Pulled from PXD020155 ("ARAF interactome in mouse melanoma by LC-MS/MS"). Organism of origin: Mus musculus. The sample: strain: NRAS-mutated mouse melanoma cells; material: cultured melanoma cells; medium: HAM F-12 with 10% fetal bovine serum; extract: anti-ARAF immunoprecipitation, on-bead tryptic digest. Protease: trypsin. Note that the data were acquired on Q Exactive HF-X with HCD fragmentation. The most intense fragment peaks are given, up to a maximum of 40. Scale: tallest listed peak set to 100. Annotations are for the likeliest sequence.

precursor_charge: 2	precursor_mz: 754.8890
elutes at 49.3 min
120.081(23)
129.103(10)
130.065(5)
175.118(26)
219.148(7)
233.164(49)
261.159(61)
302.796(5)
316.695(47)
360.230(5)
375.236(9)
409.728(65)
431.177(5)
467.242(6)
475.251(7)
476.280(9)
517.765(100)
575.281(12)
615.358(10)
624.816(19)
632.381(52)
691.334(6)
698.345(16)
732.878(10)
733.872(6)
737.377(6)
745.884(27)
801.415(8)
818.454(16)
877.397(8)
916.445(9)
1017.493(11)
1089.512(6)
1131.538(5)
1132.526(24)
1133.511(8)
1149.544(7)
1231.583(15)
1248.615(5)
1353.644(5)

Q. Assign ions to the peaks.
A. 120.081 is Imm-F, 175.118 is y1, 233.164 is a2, 261.159 is b2, 360.230 is b3, 375.236 is y3, 409.728 is y7++, 431.177 is VDTD internal, 467.242 is y8++, 475.251 is b4, 517.765 is y9++, 575.281 is y10++, 615.358 is y5-NH3, 624.816 is y11++, 632.381 is y5, 691.334 is b6, 698.345 is y12++, 745.884 is parent-H2O++, 801.415 is y7-NH3, 818.454 is y7, 877.397 is b8, 916.445 is y8-NH3, 1017.493 is y9-NH3, 1131.538 is y10-H2O, 1132.526 is y10-NH3, 1149.544 is y10, 1231.583 is y11-NH3, 1248.615 is y11

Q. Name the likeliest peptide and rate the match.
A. LFVDTDADTRLSR
How sure: almost certain, 99%

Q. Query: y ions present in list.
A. y1, y3, y5, y7, y8, y9, y10, y11 and y12.

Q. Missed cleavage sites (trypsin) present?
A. 1 in total, after R10.